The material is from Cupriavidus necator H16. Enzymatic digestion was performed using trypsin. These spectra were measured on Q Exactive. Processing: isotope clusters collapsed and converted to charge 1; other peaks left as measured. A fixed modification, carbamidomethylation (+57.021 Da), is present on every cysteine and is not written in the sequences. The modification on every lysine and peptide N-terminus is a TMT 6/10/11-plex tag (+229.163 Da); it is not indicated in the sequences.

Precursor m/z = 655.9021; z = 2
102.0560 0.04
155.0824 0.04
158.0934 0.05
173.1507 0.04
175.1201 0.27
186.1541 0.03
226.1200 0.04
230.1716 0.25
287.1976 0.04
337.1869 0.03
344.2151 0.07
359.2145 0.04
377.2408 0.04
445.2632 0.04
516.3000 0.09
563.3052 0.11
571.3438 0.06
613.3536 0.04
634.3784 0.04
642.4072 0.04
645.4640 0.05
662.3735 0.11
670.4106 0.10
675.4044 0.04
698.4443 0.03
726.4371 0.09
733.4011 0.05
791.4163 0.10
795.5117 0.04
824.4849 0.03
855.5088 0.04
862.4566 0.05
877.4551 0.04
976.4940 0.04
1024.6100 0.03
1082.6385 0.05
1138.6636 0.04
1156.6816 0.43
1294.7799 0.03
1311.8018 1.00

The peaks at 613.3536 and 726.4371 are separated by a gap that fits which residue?
Observed 113.0835, residue mass 113.0841, matched to leucine or isoleucine (L/I).

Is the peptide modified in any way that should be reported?
None to report.

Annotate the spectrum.
175.1201,y1
795.5117,y7
1024.6100,y10
445.2632,b3
516.3000,b4
613.3536,b5
726.4371,b6
158.0934,y1-NH3
698.4443,a6
230.1716,cleaved tag

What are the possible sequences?
GASAPLPSLLR (99%)

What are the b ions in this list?
b3, b4, b5 and b6.

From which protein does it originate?
Aminopeptidase N (pepN, Q0KCX9), residues 543 to 553.